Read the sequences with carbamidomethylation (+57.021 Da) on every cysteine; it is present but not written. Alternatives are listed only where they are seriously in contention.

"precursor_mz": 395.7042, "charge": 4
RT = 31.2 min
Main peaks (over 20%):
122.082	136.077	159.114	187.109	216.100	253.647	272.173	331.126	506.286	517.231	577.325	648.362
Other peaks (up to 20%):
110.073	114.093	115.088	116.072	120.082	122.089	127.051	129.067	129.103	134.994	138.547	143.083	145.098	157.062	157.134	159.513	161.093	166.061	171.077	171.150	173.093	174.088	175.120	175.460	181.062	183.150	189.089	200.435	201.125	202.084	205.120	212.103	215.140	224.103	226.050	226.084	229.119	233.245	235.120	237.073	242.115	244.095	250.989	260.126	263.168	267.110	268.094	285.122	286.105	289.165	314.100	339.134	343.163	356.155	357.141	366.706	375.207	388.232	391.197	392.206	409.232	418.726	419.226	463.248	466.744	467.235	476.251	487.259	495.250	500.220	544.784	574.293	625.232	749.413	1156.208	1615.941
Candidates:
#1 SVSQDLNSTAAPHPR (firm, 99%)
Mods: none
Calculated monoisotopic mass: 1578.7750 Da
Error: +8.0 ppm
Intensity explained: 70%
Residues whose order the peaks leave open: S1-V2, S3-D5, L6-N7
Peaks accounted for:
110.073	immonium H
115.088	internal AA-CO
143.083	internal AA
145.098	internal TA-CO
159.114	a2+
161.093	internal ST-CO
171.077	internal ST-H2O
173.093	internal TA
174.088	internal NS-CO
175.120	y1+
187.109	b2+
189.089	internal ST
201.125	internal DL-CO
202.084	internal NS
205.120	y3++
216.100	internal SQ
229.119	internal DL
235.120	internal PH
242.115	internal STA-H2O
244.095	internal QD
253.647	y4++
260.126	internal STA
272.173	y2+
289.165	y5++
331.126	internal SQD
343.163	internal DLN
375.207	y7++
391.197	precursor-H2O++++
392.206	y3-NH3+
409.232	y3+
418.726	y8++
466.744	y9-H2O++
467.235	y9-NH3++
506.286	y4+
517.231	b5+
577.325	y5+
648.362	y6+
749.413	y7+

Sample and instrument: Organism: Homo sapiens. MS2 fragmentation method: HCD.